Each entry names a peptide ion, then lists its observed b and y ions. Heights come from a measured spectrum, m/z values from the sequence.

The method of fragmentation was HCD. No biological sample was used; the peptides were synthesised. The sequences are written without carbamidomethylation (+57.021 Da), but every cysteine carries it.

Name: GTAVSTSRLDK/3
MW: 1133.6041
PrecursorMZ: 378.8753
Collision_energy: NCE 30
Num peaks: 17
147.113 28 y1
159.076 22 b2
230.114 1 b3
262.140 3 y2
360.206 15 y6^2
375.224 2 y3
403.722 67 y7^2
453.256 31 y8^2
488.775 15 y9^2
494.757 2 b10^2
531.325 2 y4
539.299 7 y10^2
618.357 25 y5
719.405 28 y6
760.395 2 b8
806.437 100 y7
905.505 2 y8

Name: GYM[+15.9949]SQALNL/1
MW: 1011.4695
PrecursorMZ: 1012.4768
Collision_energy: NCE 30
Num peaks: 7
221.092 28 b2
246.145 24 y2
368.127 99 b3
455.159 28 b4
583.218 30 b5
654.255 100 b6
767.339 38 b7

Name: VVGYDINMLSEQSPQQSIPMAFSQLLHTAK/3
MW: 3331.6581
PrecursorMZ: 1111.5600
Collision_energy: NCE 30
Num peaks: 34
147.113 2 y1
199.144 17 b2
218.150 2 y2
256.166 13 b3
319.198 7 y3
419.229 2 b4
456.257 15 y4
534.256 8 b5
558.314 4 y10^2
569.341 9 y5
623.834 1 y11^2
647.340 6 b6
672.361 38 y12^2
682.425 7 y6
761.383 6 b7
810.483 2 y7
892.423 9 b8
897.515 13 y8
900.477 1 y16^2
949.004 9 y17^2
992.520 4 y18^2
1005.507 6 b9
1044.584 13 y9
1092.539 2 b10
1115.621 10 y10
1164.586 5 y21^2
1221.128 2 y22^2
1246.661 5 y11
1343.714 100 y12
1349.641 3 b12
1436.673 5 b13
1456.798 5 y13
1543.830 7 y14
1897.000 1 y17

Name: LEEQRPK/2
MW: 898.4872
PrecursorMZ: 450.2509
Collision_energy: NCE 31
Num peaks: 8
243.134 47 b2
244.166 14 y2
329.188 10 y5^2
393.709 21 y6^2
400.267 12 y3
528.325 39 y4
657.368 100 y5
786.410 71 y6

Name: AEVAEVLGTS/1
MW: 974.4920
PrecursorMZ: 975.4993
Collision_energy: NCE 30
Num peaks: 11
201.087 31 b2
207.098 3 y2
264.119 2 y3
300.155 100 b3
371.193 33 b4
377.203 3 y4
476.271 3 y5
500.235 85 b5
599.304 50 b6
712.388 8 b7
769.409 4 b8

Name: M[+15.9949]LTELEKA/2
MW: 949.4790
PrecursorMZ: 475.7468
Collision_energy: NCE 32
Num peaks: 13
218.150 93 y2
261.127 62 b2
345.687 3 y6^2
347.193 35 y3
362.174 14 b3
431.223 4 b7^2
460.277 42 y4
491.217 11 b4
589.319 30 y5
604.301 8 b5
690.367 100 y6
733.344 3 b6
803.451 19 y7

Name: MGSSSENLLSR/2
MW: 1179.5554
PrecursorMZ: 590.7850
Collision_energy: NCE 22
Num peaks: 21
175.119 17 y1
189.069 55 b2
262.151 99 y2
276.101 45 b3
363.133 19 b4
375.235 62 y3
450.165 8 b5
453.238 3 y8^2
488.319 22 y4
496.754 46 y9^2
525.265 29 y10^2
579.208 9 b6
602.362 43 y5
731.405 43 y6
806.335 12 b8
818.437 71 y7
905.469 58 y8
919.419 25 b9
992.501 53 y9
1006.451 5 b10
1049.522 100 y10